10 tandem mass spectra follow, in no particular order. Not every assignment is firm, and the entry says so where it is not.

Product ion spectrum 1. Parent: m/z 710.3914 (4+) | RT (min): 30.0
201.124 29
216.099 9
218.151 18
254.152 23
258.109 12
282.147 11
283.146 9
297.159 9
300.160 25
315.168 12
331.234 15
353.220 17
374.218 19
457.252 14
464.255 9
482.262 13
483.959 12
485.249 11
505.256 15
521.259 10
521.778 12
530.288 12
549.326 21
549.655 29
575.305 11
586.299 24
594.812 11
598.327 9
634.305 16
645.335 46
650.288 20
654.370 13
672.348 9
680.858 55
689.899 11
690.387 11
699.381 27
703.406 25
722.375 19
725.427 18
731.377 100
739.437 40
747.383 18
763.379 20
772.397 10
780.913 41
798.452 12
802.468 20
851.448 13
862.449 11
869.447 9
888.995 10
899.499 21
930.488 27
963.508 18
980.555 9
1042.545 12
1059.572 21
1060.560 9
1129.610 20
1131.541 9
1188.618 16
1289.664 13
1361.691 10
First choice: VTNVKVTLRLDTHPAMVTVLEM[Oxidation]GAAR (very likely, 90%)
Fragment assignments:
201.124 29 b2
216.099 9 ?
218.151 18 ?
254.152 23 ?
258.109 12 ?
282.147 11 ?
283.146 9 ?
297.159 9 b3-H2O
300.160 25 ?
315.168 12 b3
331.234 15 ?
353.220 17 ?
374.218 19 y4
457.252 14 y5-CH4SO
464.255 9 ?
482.262 13 y9^2
483.959 12 ?
485.249 11 ?
505.256 15 ?
521.259 10 y5
521.778 12 ?
530.288 12 ?
549.326 21 b15^3
549.655 29 b15^3 M+1
575.305 11 ?
586.299 24 y6-CH4SO
594.812 11 ?
598.327 9 ?
634.305 16 ?
645.335 46 ?
650.288 20 y6
654.370 13 ?
672.348 9 y13-H2O^2
680.858 55 ?
689.899 11 ?
690.387 11 ?
699.381 27 y7-CH4SO
703.406 25 ?
722.375 19 ?
725.427 18 b7-NH3
731.377 100 ?
739.437 40 b13^2
747.383 18 ?
763.379 20 y7
772.397 10 ?
780.913 41 ?
798.452 12 y8-CH4SO
802.468 20 ?
851.448 13 ?
862.449 11 y8
869.447 9 ?
888.995 10 b16^2
899.499 21 y9-CH4SO
930.488 27 ?
963.508 18 y9
980.555 9 b18-NH3^2
1042.545 12 ?
1059.572 21 ?
1060.560 9 ?
1129.610 20 y11-CH4SO
1131.541 9 ?
1188.618 16 ?
1289.664 13 ?
1361.691 10 y13

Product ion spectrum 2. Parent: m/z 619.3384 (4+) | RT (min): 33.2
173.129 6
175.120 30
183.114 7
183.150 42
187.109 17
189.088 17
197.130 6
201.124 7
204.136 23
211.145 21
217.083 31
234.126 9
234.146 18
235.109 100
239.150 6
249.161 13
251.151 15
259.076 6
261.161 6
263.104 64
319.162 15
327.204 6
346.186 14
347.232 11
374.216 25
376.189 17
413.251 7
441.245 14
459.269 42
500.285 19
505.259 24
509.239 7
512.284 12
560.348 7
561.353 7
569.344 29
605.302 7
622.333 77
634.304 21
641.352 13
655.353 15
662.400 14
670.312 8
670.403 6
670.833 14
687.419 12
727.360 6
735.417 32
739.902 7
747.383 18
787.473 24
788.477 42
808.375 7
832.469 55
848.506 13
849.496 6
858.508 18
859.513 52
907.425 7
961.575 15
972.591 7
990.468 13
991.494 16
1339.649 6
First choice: VRDVVTKYSNFVSFPLYLNGR (very likely, 90%)
Fragment assignments:
173.129 6 ?
175.120 30 y1
183.114 7 ?
183.150 42 ?
187.109 17 ?
189.088 17 ?
197.130 6 ?
201.124 7 ?
204.136 23 ?
211.145 21 ?
217.083 31 ?
234.126 9 ?
234.146 18 ?
235.109 100 ?
239.150 6 b2-NH3
249.161 13 ?
251.151 15 ?
259.076 6 ?
261.161 6 ?
263.104 64 ?
319.162 15 ?
327.204 6 ?
346.186 14 y3
347.232 11 ?
374.216 25 ?
376.189 17 ?
413.251 7 ?
441.245 14 ?
459.269 42 y4
500.285 19 ?
505.259 24 ?
509.239 7 ?
512.284 12 ?
560.348 7 ?
561.353 7 ?
569.344 29 b5
605.302 7 y5-NH3
622.333 77 y5
634.304 21 ?
641.352 13 ?
655.353 15 b11^2
662.400 14 ?
670.312 8 ?
670.403 6 ?
670.833 14 ?
687.419 12 ?
727.360 6 ?
735.417 32 y6
739.902 7 ?
747.383 18 ?
787.473 24 ?
788.477 42 ?
808.375 7 ?
832.469 55 y7
848.506 13 ?
849.496 6 ?
858.508 18 ?
859.513 52 ?
907.425 7 ?
961.575 15 ?
972.591 7 ?
990.468 13 ?
991.494 16 ?
1339.649 6 ?

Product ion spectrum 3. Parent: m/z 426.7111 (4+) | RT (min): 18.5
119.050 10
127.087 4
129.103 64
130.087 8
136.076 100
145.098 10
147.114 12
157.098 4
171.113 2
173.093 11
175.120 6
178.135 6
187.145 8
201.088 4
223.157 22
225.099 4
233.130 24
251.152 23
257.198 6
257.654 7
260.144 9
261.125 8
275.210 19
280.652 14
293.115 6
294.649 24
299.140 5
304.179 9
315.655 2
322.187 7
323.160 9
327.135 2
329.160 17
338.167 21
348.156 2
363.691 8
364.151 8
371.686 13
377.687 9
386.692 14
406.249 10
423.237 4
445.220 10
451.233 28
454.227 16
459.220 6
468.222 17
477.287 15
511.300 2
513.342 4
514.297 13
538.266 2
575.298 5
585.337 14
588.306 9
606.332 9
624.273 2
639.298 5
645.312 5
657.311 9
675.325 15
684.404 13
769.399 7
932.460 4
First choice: HLAEHSPYYEAMKK (near certain, 99%)
Fragment assignments:
119.050 10 ?
127.087 4 ?
129.103 64 y1-H2O
130.087 8 y1-NH3
136.076 100 Imm-Y
145.098 10 ?
147.114 12 y1
157.098 4 ?
171.113 2 ?
173.093 11 internal AE-CO
175.120 6 ?
178.135 6 ?
187.145 8 ?
201.088 4 internal AE
223.157 22 a2
225.099 4 internal HS
233.130 24 internal PY-CO
251.152 23 b2
257.198 6 y2-H2O
257.654 7 ?
260.144 9 internal MK
261.125 8 internal PY
275.210 19 y2
280.652 14 ?
293.115 6 internal YE
294.649 24 b5^2
299.140 5 internal YY-CO
304.179 9 b3-H2O
315.655 2 ?
322.187 7 b3
323.160 9 ?
327.135 2 internal YY
329.160 17 b6-H2O^2
338.167 21 b6^2
348.156 2 internal SPY
363.691 8 ?
364.151 8 internal YEA
371.686 13 ?
377.687 9 b7-H2O^2
386.692 14 b7^2
406.249 10 y3
423.237 4 a4
445.220 10 ?
451.233 28 b4
454.227 16 ?
459.220 6 b8-H2O^2
468.222 17 b8^2
477.287 15 y4
511.300 2 ?
513.342 4 ?
514.297 13 ?
538.266 2 ?
575.298 5 ?
585.337 14 ?
588.306 9 ?
606.332 9 y5
624.273 2 internal PYYEA
639.298 5 ?
645.312 5 ?
657.311 9 b6-H2O
675.325 15 b6
684.404 13 ?
769.399 7 y6
932.460 4 y7

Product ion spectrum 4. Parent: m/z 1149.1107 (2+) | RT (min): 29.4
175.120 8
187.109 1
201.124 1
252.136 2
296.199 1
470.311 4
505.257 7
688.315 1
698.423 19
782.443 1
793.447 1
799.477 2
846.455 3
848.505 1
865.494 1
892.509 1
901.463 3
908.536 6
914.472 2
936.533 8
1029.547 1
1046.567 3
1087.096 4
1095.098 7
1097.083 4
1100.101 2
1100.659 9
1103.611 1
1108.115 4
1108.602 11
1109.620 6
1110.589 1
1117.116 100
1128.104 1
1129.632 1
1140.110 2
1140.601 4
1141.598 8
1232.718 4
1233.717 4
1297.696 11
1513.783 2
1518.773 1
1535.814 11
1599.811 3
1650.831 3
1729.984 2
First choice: VTLRLDTHPAM[Oxidation]VTVLEMGAAR (very likely, 90%)
Fragment assignments:
175.120 8 y1
187.109 1 ?
201.124 1 b2
252.136 2 ?
296.199 1 b3-H2O
470.311 4 b4
505.257 7 y5
688.315 1 ?
698.423 19 b6
782.443 1 b7-NH3
793.447 1 ?
799.477 2 b7
846.455 3 y8
848.505 1 ?
865.494 1 ?
892.509 1 ?
901.463 3 ?
908.536 6 a8
914.472 2 y17^2
936.533 8 b8
1029.547 1 y10-NH3
1046.567 3 y10
1087.096 4 ?
1095.098 7 ?
1097.083 4 ?
1100.101 2 ?
1100.659 9 ?
1103.611 1 ?
1108.115 4 ?
1108.602 11 ?
1109.620 6 ?
1110.589 1 ?
1117.116 100 p-CH4SO^2
1128.104 1 ?
1129.632 1 ?
1140.110 2 p-H2O^2
1140.601 4 p-NH3^2
1141.598 8 ?
1232.718 4 ?
1233.717 4 ?
1297.696 11 y13-CH4SO
1513.783 2 ?
1518.773 1 ?
1535.814 11 y15-CH4SO
1599.811 3 y15
1650.831 3 y16-CH4SO
1729.984 2 ?

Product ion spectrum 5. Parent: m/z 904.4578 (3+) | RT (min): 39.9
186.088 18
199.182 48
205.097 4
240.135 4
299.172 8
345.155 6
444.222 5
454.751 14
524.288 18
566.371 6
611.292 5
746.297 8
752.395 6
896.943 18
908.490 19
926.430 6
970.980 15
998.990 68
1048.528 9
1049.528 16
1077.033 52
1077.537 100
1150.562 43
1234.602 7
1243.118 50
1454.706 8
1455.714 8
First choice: IIGQFGVGFYSAFMVADRVEVYSR (very likely, 90%)
Fragment assignments:
186.088 18 internal GQ
199.182 48 a2
205.097 4 internal FG
240.135 4 ?
299.172 8 internal IGQ
345.155 6 ?
444.222 5 ?
454.751 14 y7^2
524.288 18 y4
566.371 6 ?
611.292 5 ?
746.297 8 ?
752.395 6 y6
896.943 18 y15^2
908.490 19 y7
926.430 6 ?
970.980 15 ?
998.990 68 y17^2
1048.528 9 y18^2
1049.528 16 ?
1077.033 52 y19^2
1077.537 100 y9-NH3
1150.562 43 y20^2
1234.602 7 y22-NH3^2
1243.118 50 y22^2
1454.706 8 y12-NH3
1455.714 8 y12-NH3 M+1

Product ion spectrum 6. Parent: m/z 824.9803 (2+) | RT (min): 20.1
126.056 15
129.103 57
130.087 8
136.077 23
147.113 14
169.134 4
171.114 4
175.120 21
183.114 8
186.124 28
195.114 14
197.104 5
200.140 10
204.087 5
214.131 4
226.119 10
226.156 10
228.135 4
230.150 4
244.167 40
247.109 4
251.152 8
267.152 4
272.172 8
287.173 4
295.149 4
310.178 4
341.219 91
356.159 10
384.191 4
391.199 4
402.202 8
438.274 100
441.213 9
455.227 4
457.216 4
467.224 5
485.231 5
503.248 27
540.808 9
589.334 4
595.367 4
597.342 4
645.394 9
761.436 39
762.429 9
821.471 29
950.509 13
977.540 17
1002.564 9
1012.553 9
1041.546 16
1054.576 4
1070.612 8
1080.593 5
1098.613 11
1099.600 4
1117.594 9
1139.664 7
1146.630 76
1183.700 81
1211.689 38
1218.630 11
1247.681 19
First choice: GRPKAPQVYTIPPPK (very likely, 95%)
Fragment assignments:
126.056 15 ?
129.103 57 y1-H2O
130.087 8 y1-NH3
136.077 23 Imm-Y
147.113 14 y1
169.134 4 ?
171.114 4 ?
175.120 21 ?
183.114 8 ?
186.124 28 ?
195.114 14 ?
197.104 5 b2-NH3
200.140 10 ?
204.087 5 ?
214.131 4 b2
226.119 10 ?
226.156 10 y2-H2O
228.135 4 ?
230.150 4 ?
244.167 40 y2
247.109 4 ?
251.152 8 ?
267.152 4 ?
272.172 8 ?
287.173 4 ?
295.149 4 ?
310.178 4 ?
341.219 91 y3
356.159 10 ?
384.191 4 ?
391.199 4 internal QVY
402.202 8 ?
438.274 100 y4
441.213 9 ?
455.227 4 ?
457.216 4 ?
467.224 5 ?
485.231 5 ?
503.248 27 ?
540.808 9 b10-H2O^2
589.334 4 ?
595.367 4 ?
597.342 4 b11-H2O^2
645.394 9 ?
761.436 39 ?
762.429 9 ?
821.471 29 ?
950.509 13 ?
977.540 17 ?
1002.564 9 ?
1012.553 9 ?
1041.546 16 ?
1054.576 4 ?
1070.612 8 a10
1080.593 5 b10-H2O
1098.613 11 b10
1099.600 4 ?
1117.594 9 ?
1139.664 7 ?
1146.630 76 ?
1183.700 81 a11
1211.689 38 b11
1218.630 11 ?
1247.681 19 ?

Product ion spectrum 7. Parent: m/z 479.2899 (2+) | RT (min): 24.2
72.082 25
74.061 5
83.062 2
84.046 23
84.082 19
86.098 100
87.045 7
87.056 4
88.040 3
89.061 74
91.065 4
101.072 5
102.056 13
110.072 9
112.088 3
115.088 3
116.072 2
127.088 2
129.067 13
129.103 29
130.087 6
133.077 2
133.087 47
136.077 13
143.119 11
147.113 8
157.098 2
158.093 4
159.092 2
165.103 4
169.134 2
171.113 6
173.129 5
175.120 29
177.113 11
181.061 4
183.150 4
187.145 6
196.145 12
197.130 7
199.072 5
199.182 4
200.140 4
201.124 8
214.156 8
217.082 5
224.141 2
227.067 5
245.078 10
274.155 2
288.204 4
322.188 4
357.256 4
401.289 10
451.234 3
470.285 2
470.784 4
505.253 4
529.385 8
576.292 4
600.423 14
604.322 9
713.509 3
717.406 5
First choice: EDIAKLLR (near certain, 99%)
Fragment assignments:
72.082 25 ?
74.061 5 ?
83.062 2 ?
84.046 23 Imm-E-H2O
84.082 19 Imm-K-NH3
86.098 100 Imm-L/I
87.045 7 ?
87.056 4 ?
88.040 3 Imm-D
89.061 74 ?
91.065 4 ?
101.072 5 ?
102.056 13 a1
110.072 9 ?
112.088 3 Imm-R-NH3
115.088 3 ?
116.072 2 ?
127.088 2 ?
129.067 13 ?
129.103 29 ?
130.087 6 ?
133.077 2 ?
133.087 47 ?
136.077 13 ?
143.119 11 ?
147.113 8 ?
157.098 2 ?
158.093 4 y1-NH3
159.092 2 ?
165.103 4 ?
169.134 2 ?
171.113 6 ?
173.129 5 ?
175.120 29 y1
177.113 11 ?
181.061 4 ?
183.150 4 ?
187.145 6 ?
196.145 12 ?
197.130 7 ?
199.072 5 ?
199.182 4 ?
200.140 4 ?
201.124 8 ?
214.156 8 ?
217.082 5 a2
224.141 2 ?
227.067 5 b2-H2O
245.078 10 b2
274.155 2 ?
288.204 4 y2
322.188 4 ?
357.256 4 y6^2
401.289 10 y3
451.234 3 ?
470.285 2 p-H2O^2
470.784 4 p-NH3^2
505.253 4 ?
529.385 8 y4
576.292 4 ?
600.423 14 y5
604.322 9 ?
713.509 3 y6
717.406 5 ?

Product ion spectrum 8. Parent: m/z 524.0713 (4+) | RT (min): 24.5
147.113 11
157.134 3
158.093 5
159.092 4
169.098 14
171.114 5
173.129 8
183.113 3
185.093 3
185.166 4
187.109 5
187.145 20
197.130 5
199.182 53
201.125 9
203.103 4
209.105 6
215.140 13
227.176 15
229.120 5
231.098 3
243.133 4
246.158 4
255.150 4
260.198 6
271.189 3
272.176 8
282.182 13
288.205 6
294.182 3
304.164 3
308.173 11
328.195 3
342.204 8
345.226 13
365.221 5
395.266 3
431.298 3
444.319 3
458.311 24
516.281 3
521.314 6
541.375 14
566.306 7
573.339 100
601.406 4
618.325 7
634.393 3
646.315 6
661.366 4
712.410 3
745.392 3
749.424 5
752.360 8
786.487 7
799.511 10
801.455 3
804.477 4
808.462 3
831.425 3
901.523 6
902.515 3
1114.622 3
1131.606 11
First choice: VAHPIRPKPPSATSIPAILK (very likely, 90%)
Fragment assignments:
147.113 11 y1
157.134 3 ?
158.093 5 ?
159.092 4 ?
169.098 14 ?
171.114 5 b2
173.129 8 ?
183.113 3 ?
185.093 3 ?
185.166 4 ?
187.109 5 ?
187.145 20 y3^2
197.130 5 ?
199.182 53 ?
201.125 9 ?
203.103 4 ?
209.105 6 ?
215.140 13 ?
227.176 15 ?
229.120 5 ?
231.098 3 ?
243.133 4 ?
246.158 4 ?
255.150 4 ?
260.198 6 y2
271.189 3 y5^2
272.176 8 ?
282.182 13 ?
288.205 6 ?
294.182 3 ?
304.164 3 ?
308.173 11 b3
328.195 3 ?
342.204 8 ?
345.226 13 ?
365.221 5 ?
395.266 3 ?
431.298 3 ?
444.319 3 y4
458.311 24 ?
516.281 3 ?
521.314 6 ?
541.375 14 y5
566.306 7 ?
573.339 100 ?
601.406 4 ?
618.325 7 ?
634.393 3 ?
646.315 6 ?
661.366 4 ?
712.410 3 ?
745.392 3 ?
749.424 5 ?
752.360 8 ?
786.487 7 ?
799.511 10 ?
801.455 3 ?
804.477 4 ?
808.462 3 ?
831.425 3 ?
901.523 6 ?
902.515 3 ?
1114.622 3 ?
1131.606 11 ?

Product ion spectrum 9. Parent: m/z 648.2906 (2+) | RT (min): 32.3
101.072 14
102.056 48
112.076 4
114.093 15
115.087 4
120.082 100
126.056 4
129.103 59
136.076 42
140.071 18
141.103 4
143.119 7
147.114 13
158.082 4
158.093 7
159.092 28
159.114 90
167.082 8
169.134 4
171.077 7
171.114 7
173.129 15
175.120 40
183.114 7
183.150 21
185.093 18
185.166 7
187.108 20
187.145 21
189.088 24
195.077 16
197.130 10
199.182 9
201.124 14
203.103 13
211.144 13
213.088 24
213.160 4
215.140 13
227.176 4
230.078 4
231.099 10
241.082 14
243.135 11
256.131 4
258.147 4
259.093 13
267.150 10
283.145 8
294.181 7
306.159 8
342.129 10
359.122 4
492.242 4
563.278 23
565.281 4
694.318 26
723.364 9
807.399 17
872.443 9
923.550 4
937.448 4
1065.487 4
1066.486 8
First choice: ETEELMAWMR (near certain, 99%)
Fragment assignments:
101.072 14 ?
102.056 48 a1
112.076 4 ?
114.093 15 ?
115.087 4 ?
120.082 100 ?
126.056 4 ?
129.103 59 ?
136.076 42 ?
140.071 18 ?
141.103 4 ?
143.119 7 ?
147.114 13 ?
158.082 4 ?
158.093 7 y1-NH3
159.092 28 Imm-W
159.114 90 ?
167.082 8 ?
169.134 4 ?
171.077 7 ?
171.114 7 ?
173.129 15 ?
175.120 40 y1
183.114 7 ?
183.150 21 ?
185.093 18 ?
185.166 7 ?
187.108 20 ?
187.145 21 ?
189.088 24 ?
195.077 16 ?
197.130 10 ?
199.182 9 ?
201.124 14 ?
203.103 13 a2
211.144 13 ?
213.088 24 b2-H2O
213.160 4 ?
215.140 13 ?
227.176 4 ?
230.078 4 ?
231.099 10 b2
241.082 14 ?
243.135 11 ?
256.131 4 ?
258.147 4 ?
259.093 13 ?
267.150 10 ?
283.145 8 ?
294.181 7 ?
306.159 8 y2
342.129 10 b3-H2O
359.122 4 ?
492.242 4 y3
563.278 23 y4
565.281 4 ?
694.318 26 y5
723.364 9 ?
807.399 17 y6
872.443 9 ?
923.550 4 ?
937.448 4 ?
1065.487 4 y8
1066.486 8 ?

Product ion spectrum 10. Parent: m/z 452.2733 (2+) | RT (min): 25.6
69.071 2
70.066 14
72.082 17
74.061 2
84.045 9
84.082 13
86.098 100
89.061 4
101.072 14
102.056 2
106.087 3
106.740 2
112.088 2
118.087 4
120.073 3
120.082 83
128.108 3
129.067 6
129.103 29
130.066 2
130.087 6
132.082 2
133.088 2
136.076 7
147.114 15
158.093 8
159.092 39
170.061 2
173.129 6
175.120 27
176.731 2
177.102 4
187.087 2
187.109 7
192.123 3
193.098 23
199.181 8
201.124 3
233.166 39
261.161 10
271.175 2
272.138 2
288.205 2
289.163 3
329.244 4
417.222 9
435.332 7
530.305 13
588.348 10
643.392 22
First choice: FILIQNR (likely, 80%); else none of these (long shot, 20%)
Fragment assignments:
69.071 2 ?
70.066 14 ?
72.082 17 ?
74.061 2 ?
84.045 9 Imm-Q-NH3
84.082 13 ?
86.098 100 Imm-L/I
89.061 4 ?
101.072 14 Imm-Q
102.056 2 ?
106.087 3 ?
106.740 2 ?
112.088 2 Imm-R-NH3
118.087 4 ?
120.073 3 ?
120.082 83 Imm-F
128.108 3 ?
129.067 6 ?
129.103 29 ?
130.066 2 ?
130.087 6 ?
132.082 2 ?
133.088 2 ?
136.076 7 ?
147.114 15 ?
158.093 8 y1-NH3
159.092 39 ?
170.061 2 ?
173.129 6 ?
175.120 27 y1
176.731 2 ?
177.102 4 ?
187.087 2 ?
187.109 7 ?
192.123 3 ?
193.098 23 ?
199.181 8 ?
201.124 3 ?
233.166 39 a2
261.161 10 b2
271.175 2 ?
272.138 2 y2-NH3
288.205 2 ?
289.163 3 y2
329.244 4 ?
417.222 9 y3
435.332 7 ?
530.305 13 y4
588.348 10 ?
643.392 22 y5

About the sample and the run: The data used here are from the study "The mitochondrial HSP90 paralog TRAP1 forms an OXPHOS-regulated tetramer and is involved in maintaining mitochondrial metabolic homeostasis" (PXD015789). Source species: Homo sapiens. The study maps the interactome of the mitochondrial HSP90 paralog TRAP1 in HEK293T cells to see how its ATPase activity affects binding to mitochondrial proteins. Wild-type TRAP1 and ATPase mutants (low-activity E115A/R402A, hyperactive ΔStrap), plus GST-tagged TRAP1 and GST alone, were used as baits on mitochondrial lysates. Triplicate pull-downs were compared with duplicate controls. Experimental condition: strain: HEK293T; material: mitochondrial lysate pull-down; treatment: bait: TRAP1 wild type. Enzyme: trypsin. Spectra from Q Exactive, fragmentation method HCD.